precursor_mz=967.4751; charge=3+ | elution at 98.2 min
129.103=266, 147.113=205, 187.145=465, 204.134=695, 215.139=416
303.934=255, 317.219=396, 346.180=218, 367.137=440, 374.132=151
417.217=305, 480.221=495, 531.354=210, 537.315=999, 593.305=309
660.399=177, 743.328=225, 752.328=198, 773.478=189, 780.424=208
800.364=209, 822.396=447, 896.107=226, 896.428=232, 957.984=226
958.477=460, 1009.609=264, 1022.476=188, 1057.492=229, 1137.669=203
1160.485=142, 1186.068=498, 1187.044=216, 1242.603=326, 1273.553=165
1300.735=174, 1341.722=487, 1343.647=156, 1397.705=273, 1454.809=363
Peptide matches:
- TLMALGSLAVTKN[Deamidated]DGNYRGDPNWFMK - tentative, 45%
- TLMALGSLAVTKNDGN[Deamidated]YRGDPNWFMK - speculative, 35%
- other - speculative, 20%
Same sequence; the site is what is uncertain.
Peak annotations (best match):
y1-H2O 129.103
y1 147.113
a2 187.145
b2 215.139
b3 346.180
b4 417.217
y6 822.396
y18^2 1057.492
y21^2 1186.068
y22^2 1242.603
y24^2 1343.647

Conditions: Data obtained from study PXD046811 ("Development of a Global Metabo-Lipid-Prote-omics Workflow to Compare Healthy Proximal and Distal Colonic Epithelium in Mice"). The sample material stems from Mus musculus. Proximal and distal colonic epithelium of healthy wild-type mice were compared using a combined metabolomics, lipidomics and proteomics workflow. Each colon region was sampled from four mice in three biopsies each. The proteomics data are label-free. Proteolytic enzyme: trypsin. Mass spectrometer: Q Exactive HF-X. Fragmentation method: HCD.